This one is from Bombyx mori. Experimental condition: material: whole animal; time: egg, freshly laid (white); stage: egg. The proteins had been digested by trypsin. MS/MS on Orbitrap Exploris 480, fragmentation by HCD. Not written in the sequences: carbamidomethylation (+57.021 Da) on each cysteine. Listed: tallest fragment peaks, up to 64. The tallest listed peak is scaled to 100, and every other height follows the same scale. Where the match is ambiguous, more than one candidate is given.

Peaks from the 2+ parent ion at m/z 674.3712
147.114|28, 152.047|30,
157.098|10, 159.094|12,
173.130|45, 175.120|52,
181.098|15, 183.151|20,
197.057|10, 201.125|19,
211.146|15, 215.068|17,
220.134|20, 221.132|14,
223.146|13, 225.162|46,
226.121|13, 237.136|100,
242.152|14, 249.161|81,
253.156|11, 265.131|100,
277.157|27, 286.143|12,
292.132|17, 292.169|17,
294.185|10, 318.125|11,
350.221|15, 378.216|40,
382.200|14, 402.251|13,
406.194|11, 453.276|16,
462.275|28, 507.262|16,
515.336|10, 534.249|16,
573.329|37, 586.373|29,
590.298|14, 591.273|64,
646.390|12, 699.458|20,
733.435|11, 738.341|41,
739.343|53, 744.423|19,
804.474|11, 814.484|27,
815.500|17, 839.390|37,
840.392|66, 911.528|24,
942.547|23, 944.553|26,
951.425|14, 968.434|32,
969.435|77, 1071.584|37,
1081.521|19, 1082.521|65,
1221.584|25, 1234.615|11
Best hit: LYEQDIAILNR
Estimated probability: 0.99
Other possibilities: none in contention
Modifications: none; Calculated monoisotopic mass: 1346.7194 Da; Mass error: +6.3 ppm; Matched intensity: 19%; Cleavages seen: 8 of 10; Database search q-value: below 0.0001; Neutral mass: 1346.728 Da
Fragment assignments: 175.120 y1, 249.161 a2, 277.157 b2, 402.251 y3, 406.194 b3, 515.336 y4, 586.373 y5, 699.458 y6, 814.484 y7, 942.547 y8, 1071.584 y9